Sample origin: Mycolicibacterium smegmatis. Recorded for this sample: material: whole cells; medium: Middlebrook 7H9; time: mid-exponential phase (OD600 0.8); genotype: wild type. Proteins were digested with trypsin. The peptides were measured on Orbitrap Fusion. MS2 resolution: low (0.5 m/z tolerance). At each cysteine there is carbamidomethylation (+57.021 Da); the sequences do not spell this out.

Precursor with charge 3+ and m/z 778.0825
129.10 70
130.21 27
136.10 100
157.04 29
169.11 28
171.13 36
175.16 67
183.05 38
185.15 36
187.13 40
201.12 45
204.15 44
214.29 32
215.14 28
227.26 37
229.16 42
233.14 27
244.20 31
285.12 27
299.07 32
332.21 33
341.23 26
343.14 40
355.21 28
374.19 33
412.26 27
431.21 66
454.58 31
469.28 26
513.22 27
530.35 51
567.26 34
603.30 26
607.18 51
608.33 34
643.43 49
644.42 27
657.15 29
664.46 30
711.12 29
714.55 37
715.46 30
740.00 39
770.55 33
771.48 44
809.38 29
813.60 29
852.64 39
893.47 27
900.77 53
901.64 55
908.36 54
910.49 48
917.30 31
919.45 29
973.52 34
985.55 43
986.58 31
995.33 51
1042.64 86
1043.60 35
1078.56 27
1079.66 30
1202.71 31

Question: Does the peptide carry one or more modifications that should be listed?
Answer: Yes: oxidation on M7.

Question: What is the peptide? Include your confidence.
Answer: GGVAGNM[Oxidation]AYAIGVLGGDVALVGAVGK (near certain, 99%)

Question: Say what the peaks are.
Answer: 136.10 [Y immonium]; 1042.64 [y12]; 129.10 [y1-18]; 431.21 [y5]; 908.36 [b10]; 530.35 [y6]; 643.43 [y7]; 204.15 [y2]; 985.55 [y11]; 714.55 [y8]; 1043.60 [y12+i]; 374.19 [y4]; 986.58 [y11+i]; 809.38 [a9]; 813.60 [y9]; 644.42 [y7+i]; 285.12 [b4]; 513.22 [y6-17]; 1078.56 [b12]; 603.30 [b7]